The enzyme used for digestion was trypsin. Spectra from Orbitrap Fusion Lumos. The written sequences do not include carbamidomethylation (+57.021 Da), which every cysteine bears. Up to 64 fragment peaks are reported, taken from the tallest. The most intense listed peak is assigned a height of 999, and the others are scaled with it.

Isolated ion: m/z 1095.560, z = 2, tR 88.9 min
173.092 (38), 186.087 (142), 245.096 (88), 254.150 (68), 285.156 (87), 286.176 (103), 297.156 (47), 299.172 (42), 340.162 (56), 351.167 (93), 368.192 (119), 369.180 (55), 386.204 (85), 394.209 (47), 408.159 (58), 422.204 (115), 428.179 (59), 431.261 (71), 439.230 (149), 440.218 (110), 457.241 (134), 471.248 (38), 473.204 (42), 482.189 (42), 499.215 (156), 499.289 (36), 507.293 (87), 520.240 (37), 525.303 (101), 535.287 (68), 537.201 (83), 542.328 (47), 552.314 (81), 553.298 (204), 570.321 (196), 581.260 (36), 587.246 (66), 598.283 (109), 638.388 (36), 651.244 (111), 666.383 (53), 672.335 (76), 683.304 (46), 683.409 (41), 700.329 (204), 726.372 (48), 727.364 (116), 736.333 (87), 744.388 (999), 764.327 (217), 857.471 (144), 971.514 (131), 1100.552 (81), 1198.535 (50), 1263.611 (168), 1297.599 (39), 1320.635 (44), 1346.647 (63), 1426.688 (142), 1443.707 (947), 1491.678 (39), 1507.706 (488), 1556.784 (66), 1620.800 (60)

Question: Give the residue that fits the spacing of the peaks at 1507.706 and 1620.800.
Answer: It works out to 113.094, which fits leucine or isoleucine (L/I) (residue mass 113.084).

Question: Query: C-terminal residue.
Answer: Lysine, i.e. K.

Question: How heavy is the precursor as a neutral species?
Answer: First m/z − 1.00728, then × 2: 2189.105 Da.

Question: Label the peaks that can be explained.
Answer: 431.261 -> y(4); 744.388 -> y(7); 857.471 -> y(8); 971.514 -> y(9); 1100.552 -> y(10); 1263.611 -> y(11); 1507.706 -> y(13); 1620.800 -> y(14); 186.087 -> b(2); 285.156 -> b(3); 386.204 -> b(4); 457.241 -> b(5); 570.321 -> b(6); 683.409 -> b(7); 726.372 -> y(7)-H2O; 727.364 -> y(7)-NH3; 1443.707 -> y(13)-CH4SO; 368.192 -> b(4)-H2O; 369.180 -> b(4)-NH3; 439.230 -> b(5)-H2O; 440.218 -> b(5)-NH3; 552.314 -> b(6)-H2O; 553.298 -> b(6)-NH3; 666.383 -> b(7)-NH3; 542.328 -> a(6); 173.092 -> int TA; 245.096 -> int PM(+15.99); 286.176 -> int TAL; 408.159 -> int PM(+15.99)Y; 428.179 -> int PSEN; 499.215 -> int PSENA; 520.240 -> int YENL; 537.201 -> int PM(+15.99)YE; 598.283 -> int PSENAV; 651.244 -> int PM(+15.99)YEN; 764.327 -> int PM(+15.99)YENL

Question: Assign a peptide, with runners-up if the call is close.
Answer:
- ANVTALLPM(+15.99)YENLPSENAVK [99%]

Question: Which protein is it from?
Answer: Cytosol aminopeptidase domain-containing protein (g.27273, A0A1B6GLC1, Cuerna arida), residues 238 to 257.

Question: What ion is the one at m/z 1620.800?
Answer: m/z 1620.800: y(14), the last 14 residues (LPMYENLPSENAVK), charge 1+.

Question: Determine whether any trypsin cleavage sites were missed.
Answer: No.